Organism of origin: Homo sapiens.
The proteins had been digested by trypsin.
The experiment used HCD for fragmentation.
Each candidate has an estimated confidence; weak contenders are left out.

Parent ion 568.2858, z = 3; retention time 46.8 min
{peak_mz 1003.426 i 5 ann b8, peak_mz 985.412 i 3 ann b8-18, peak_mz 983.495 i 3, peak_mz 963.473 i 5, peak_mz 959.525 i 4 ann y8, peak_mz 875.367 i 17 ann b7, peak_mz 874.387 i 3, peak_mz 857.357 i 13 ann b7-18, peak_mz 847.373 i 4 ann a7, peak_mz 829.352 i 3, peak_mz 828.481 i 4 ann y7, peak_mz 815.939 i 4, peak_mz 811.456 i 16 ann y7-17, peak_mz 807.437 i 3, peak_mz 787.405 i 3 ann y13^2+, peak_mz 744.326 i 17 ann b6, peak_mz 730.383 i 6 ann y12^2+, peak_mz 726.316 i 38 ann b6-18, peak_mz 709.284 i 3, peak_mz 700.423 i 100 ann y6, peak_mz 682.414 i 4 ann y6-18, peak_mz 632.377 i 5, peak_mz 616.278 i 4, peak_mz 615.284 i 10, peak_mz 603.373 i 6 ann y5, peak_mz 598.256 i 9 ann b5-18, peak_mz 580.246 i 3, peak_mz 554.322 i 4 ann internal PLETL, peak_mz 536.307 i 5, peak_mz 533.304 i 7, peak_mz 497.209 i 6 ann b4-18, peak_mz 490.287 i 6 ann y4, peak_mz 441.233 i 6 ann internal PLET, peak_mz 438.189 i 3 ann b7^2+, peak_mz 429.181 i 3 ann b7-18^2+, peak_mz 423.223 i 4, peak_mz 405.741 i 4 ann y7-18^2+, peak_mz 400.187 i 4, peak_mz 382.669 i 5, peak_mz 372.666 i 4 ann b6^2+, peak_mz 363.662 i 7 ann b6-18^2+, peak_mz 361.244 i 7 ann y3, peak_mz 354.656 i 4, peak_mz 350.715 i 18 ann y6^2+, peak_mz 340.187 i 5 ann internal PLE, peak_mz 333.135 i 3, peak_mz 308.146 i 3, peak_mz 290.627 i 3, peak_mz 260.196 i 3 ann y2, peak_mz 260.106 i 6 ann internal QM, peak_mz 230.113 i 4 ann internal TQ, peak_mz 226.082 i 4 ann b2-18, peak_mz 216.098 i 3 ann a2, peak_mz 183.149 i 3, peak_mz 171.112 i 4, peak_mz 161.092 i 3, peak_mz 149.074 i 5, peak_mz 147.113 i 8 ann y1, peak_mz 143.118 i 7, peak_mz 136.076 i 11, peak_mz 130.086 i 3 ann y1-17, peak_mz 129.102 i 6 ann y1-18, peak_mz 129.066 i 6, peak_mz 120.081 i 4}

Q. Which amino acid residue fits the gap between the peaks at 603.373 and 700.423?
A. Between the peaks lies a gap of 97.050, matching proline (P), for which the residue mass is 97.053.

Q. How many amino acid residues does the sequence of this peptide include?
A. Peptide length = 14 residues.

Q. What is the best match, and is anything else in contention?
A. ENDRTQMQPLETLK
Certainty: firm

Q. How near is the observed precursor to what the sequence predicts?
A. Calculated m/z: 568.2858; error: 0.0 ppm.

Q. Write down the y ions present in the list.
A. y1, y2, y3, y4, y5, y6, y7, y8, y12 and y13.

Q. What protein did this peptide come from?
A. AT-rich interactive domain-containing protein 4A (ARID4A, P29374), residues 746 to 759.

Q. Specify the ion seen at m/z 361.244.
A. What appears at m/z 361.244 is y3, namely the last 3 residues (TLK), charge 1+.